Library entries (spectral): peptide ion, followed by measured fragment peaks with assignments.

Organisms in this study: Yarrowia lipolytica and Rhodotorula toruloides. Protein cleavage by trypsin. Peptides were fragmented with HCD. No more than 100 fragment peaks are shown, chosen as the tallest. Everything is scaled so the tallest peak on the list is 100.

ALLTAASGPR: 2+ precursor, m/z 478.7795
110.071(2.6%)
120.081(1.7%)
129.102(1.7%)
142.121(1.1%)
147.112(1.3%)
148.222(7.1%)
148.241(1.6%)
155.715(1.1%)
157.133(50.8%) "a2+"
173.092(1.2%) "internal TA"
175.119(2.0%) "y1+"
178.310(1.5%)
178.326(2.0%)
185.128(42.8%) "b2+"
187.143(5.9%) "internal LT-CO"
197.128(2.5%) "internal LT-H2O"
199.179(2.8%) "internal LL-CO"
207.112(1.0%)
215.138(7.9%) "internal LT"
226.119(1.1%)
226.155(1.7%)
227.175(3.2%) "internal LL"
244.136(1.4%) "y5++"
244.165(9.4%)
253.191(4.6%)
255.146(2.2%) "y2-NH3+"
268.166(4.6%) "internal LTA-H2O"
272.171(1.9%) "y2+"
286.176(1.2%) "internal LTA"
298.211(8.2%) "b3+"
310.210(1.3%)
329.192(7.9%) "y3+"
335.171(1.5%)
339.201(2.9%)
353.259(1.4%)
354.236(1.2%)
357.213(2.3%) "internal LTAA"
367.584(1.2%)
377.713(14.5%) "y8-H2O++"
381.247(2.7%) "b4-H2O+"
386.719(4.7%) "y8++"
392.339(1.3%)
399.205(1.8%)
399.259(4.2%) "b4+"
407.266(1.1%)
412.217(1.2%)
416.225(16.0%) "y4+"
434.254(5.6%) "y9-H2O++"
448.252(1.1%)
452.287(2.3%) "b5-H2O+"
469.773(11.3%) "precursor-H2O++"
484.707(1.2%)
487.262(31.5%) "y5+"
497.271(1.8%)
558.299(53.1%) "y6+"
641.335(2.2%) "y7-H2O+"
659.346(100.0%) "y7+"
669.332(5.0%)
754.420(8.5%) "y8-H2O+"
772.430(74.4%) "y8+"
Assignment confidence: confident